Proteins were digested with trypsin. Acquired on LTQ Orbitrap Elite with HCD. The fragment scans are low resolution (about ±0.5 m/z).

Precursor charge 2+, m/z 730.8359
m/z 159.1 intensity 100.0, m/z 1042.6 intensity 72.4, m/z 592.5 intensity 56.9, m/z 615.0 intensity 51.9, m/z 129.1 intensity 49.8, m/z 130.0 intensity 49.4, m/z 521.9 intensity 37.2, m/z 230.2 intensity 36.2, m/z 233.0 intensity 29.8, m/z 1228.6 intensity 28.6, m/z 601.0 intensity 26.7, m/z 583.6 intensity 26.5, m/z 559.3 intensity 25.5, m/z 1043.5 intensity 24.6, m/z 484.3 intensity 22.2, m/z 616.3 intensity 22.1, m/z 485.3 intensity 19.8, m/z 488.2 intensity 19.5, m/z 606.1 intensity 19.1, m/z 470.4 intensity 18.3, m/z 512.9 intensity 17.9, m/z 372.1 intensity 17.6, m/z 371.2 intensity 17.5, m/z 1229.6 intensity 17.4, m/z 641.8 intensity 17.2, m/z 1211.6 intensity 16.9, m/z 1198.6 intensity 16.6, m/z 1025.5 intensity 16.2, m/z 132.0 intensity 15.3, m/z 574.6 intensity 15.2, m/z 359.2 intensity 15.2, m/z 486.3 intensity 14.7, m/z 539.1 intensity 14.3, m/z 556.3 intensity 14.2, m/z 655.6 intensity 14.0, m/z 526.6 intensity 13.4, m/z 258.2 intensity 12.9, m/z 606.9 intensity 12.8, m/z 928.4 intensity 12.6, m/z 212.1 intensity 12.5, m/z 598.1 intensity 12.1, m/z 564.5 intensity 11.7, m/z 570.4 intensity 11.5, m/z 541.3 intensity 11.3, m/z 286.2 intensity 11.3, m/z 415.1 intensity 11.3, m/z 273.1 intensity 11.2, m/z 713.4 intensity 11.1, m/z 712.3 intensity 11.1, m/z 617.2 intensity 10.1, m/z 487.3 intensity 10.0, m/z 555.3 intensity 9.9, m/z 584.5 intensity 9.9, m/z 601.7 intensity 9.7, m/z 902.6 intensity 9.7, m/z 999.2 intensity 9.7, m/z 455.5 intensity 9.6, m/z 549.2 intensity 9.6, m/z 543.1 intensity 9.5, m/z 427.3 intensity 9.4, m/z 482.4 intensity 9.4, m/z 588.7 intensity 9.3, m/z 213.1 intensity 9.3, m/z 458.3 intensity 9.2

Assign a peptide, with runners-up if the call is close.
{"TKEEAGPTNNWVD": "99%"}

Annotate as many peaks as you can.
- imm W, 159.1
- b2-H2O, 212.1
- b2, 230.2
- y2, 233.0
- b3, 359.2
- b4-H2O, 470.4
- b4, 488.2
- b10^2, 521.9
- b5-H2O, 541.3
- b5, 559.3
- b11^2, 615.0
- b6, 616.3
- b6 iso1, 617.2
- b7, 713.4
- y8, 902.6
- b9, 928.4
- b10-NH3, 1025.5
- b10, 1042.6
- b10 iso1, 1043.5
- b11-NH3, 1211.6
- b11, 1228.6
- b11 iso1, 1229.6

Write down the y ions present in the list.
y2 and y8.

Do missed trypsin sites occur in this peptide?
The missed-cleavage count is 1, with no cut after K2.